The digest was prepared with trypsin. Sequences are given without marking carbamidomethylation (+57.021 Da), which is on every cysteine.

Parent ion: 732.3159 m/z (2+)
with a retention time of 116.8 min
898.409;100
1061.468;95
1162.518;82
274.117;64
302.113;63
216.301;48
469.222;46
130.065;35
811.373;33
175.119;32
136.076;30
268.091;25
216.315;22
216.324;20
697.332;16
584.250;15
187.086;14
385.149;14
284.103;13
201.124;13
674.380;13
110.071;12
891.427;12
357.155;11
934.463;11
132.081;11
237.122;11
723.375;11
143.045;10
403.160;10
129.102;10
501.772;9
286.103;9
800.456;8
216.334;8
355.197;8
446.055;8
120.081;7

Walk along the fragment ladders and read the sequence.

A neutral mass of 1462.617 Da follows from the precursor at m/z 732.3159 with charge 2+.

The y series is read from the C-terminus and starts from water plus a proton (19.018):
y1 175.119: +156.101 = R
y3 469.222: +294.103 = a gap (could be F + M(+15.99), or M + Y, in either order)
y4 584.250: +115.028 = D
y5 697.332: +113.082 = L/I
y6 811.373: +114.041 = N
y7 898.409: +87.036 = S
y8 1061.468: +163.059 = Y
y9 1162.518: +101.050 = T
The whole peptide (MH+) lies 301.11 above the last y ion, matching a gap (could be D + W, in either order)

Series: b; read from: N-terminus; start: a proton (1.007):
b2 302.113: +301.106 = a gap (could be D + W, in either order)
b3 403.160: +101.047 = T

Together the steps give <301.106>TYSNLD<294.103>R, with each open stretch written as its mass. Mass does not tell L from I, so L stands for either.

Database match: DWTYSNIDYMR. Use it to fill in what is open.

Gap 301.106 -> DW (301.106)
Gap 294.103 -> YM (294.104)
Total: 1462.619 Da calculated, 1462.617 Da from the precursor.

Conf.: 99%
Peaks accounted for:
- y1, 175.119
- y3, 469.222
- y4, 584.250
- y5, 697.332
- y6, 811.373
- y7, 898.409
- y8, 1061.468
- y9, 1162.518
- b2, 302.113
- b3, 403.160
- b2-H2O, 284.103
- b3-H2O, 385.149
- a2, 274.117
- immonium Y, 136.076